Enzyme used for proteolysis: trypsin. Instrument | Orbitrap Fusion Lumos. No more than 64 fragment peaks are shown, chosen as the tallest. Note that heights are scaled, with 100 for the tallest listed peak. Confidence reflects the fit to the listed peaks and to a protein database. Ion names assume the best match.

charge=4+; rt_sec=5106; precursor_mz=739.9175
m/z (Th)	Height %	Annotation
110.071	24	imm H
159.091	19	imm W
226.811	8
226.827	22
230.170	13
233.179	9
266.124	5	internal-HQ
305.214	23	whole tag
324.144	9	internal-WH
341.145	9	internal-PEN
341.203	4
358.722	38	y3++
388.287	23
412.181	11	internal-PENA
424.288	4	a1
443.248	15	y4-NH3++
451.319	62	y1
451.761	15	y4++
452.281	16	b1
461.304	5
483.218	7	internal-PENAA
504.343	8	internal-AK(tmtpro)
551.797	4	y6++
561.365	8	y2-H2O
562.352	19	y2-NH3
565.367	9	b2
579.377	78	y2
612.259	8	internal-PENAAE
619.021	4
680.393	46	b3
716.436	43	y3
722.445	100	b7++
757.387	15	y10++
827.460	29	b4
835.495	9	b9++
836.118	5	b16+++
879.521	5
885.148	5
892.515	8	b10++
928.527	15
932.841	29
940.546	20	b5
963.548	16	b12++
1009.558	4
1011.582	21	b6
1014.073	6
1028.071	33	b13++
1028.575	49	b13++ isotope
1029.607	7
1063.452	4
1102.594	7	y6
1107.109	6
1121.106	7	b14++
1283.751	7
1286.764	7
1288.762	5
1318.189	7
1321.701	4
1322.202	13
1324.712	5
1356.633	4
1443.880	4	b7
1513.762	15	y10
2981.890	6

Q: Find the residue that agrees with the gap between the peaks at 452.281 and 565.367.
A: Here the gap is 113.086, a match for leucine or isoleucine (L/I) with its residue mass of 113.084.

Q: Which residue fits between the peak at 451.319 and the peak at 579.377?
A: The gap equals 128.058 and corresponds to glutamine (Q), which has a residue mass of 128.059.

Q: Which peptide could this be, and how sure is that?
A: (tmtpro)-FLDFLAK(tmtpro)PENAAEWHQK(tmtpro)
Conf.: 99%

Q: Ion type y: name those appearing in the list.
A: y1, y2, y3, y4, y6 and y10.

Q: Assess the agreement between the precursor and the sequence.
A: Theory gives m/z 739.9180; the error is then -0.7 ppm.

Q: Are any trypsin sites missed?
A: It has none.